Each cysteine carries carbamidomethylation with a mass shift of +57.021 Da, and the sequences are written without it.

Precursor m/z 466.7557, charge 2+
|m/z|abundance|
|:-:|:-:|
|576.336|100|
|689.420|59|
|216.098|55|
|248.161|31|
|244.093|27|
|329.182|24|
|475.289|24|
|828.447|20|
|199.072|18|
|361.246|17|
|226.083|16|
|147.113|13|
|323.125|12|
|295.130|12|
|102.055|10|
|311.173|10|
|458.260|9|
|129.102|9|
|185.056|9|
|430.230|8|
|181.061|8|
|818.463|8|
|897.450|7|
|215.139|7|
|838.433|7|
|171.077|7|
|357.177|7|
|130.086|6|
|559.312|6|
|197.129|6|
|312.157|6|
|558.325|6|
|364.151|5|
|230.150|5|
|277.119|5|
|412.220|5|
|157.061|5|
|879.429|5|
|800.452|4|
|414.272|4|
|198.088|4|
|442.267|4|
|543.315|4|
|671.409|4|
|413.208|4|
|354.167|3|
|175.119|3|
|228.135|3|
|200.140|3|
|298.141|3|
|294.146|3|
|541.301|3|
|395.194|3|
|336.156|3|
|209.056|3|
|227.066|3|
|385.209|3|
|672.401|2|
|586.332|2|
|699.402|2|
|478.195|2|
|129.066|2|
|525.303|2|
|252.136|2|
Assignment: NEITNLTK
Confidence: 99%
Elemental formula: C39H69N11O15
Mass error: -0.7 ppm
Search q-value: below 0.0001
Neutral mass: 931.497 Da
Peaks accounted for:
- y1, 147.113
- y2, 248.161
- y3, 361.246
- y4, 475.289
- y5, 576.336
- y6, 689.420
- y7, 818.463
- b2, 244.093
- b3, 357.177
- y1-H2O, 129.102
- y1-NH3, 130.086
- y2-H2O, 230.150
- y4-NH3, 458.260
- y5-H2O, 558.325
- y5-NH3, 559.312
- y6-H2O, 671.409
- y7-H2O, 800.452
- b2-H2O, 226.083
- b2-NH3, 227.066
- a2, 216.098
- a3, 329.182
- IT-H2O internal, 197.129
- NL-CO internal, 200.140
- IT internal, 215.139
- NL internal, 228.135
- TNLT internal, 430.230
- ITNL internal, 442.267
- imm(E), 102.055

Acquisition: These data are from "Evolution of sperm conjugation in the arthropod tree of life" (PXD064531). Proteolysis: trypsin. The mass spectrometer used for acquisition was Orbitrap Fusion Lumos.